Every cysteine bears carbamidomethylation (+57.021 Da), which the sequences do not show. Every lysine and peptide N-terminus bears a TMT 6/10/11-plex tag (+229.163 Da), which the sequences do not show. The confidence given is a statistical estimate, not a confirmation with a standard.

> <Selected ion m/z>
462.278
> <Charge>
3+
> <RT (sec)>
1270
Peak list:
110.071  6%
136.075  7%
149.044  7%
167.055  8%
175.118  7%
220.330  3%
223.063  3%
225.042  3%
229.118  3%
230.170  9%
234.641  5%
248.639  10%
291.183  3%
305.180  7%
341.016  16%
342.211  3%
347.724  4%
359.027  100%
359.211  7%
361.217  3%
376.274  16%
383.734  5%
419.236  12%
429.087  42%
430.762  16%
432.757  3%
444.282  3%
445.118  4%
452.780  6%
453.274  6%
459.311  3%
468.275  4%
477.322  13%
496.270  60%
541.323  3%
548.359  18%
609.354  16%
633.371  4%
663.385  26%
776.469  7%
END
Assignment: EHIIN[Deamidated]ATK
Est. probability: 0.99
Mods: deamidation on N5; Formula: C56[13C]8H107N13[15N]2O18; Theoretical neutral mass: 1383.8128 Da; Intensity explained: 45%; Bonds covered: 7 of 7; From protein: Xanthine dehydrogenase family protein subunit M (DQK91_14280, A0A6P1ZIL5); Location: 40-47; Protein's organism: Oceanidesulfovibrio marinus; Measured neutral mass: 1383.812 Da; Stretches of unproven order: none
Fragment assignments: y(1) = 376.274; y(2) = 477.322; y(3) = 548.359; y(4) = 663.385; y(5) = 776.469; b(1) = 359.211; b(2) = 496.270; b(2) 2+ = 248.639; b(3) = 609.354; b(3) 2+ = 305.180; b(5) 2+ = 419.236; y(2)-H2O = 459.311; a(2) = 468.275; internal-IN[Deamidated] = 229.118; immonium H = 110.071; whole tag = 230.170

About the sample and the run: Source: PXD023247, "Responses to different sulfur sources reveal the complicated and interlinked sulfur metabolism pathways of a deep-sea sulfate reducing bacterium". Biological source: Oceanidesulfovibrio marinus. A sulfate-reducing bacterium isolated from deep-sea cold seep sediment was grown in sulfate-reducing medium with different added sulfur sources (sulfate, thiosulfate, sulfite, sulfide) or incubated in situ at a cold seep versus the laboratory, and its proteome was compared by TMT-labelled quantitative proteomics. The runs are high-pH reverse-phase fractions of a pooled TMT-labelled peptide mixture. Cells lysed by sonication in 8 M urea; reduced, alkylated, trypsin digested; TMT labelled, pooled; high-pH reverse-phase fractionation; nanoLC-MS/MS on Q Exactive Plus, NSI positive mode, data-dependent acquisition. Sample conditions: run type: fraction series; strain: CS1; material: cells. Digestion enzyme: trypsin. MS/MS on Q Exactive Plus, fragmentation by HCD.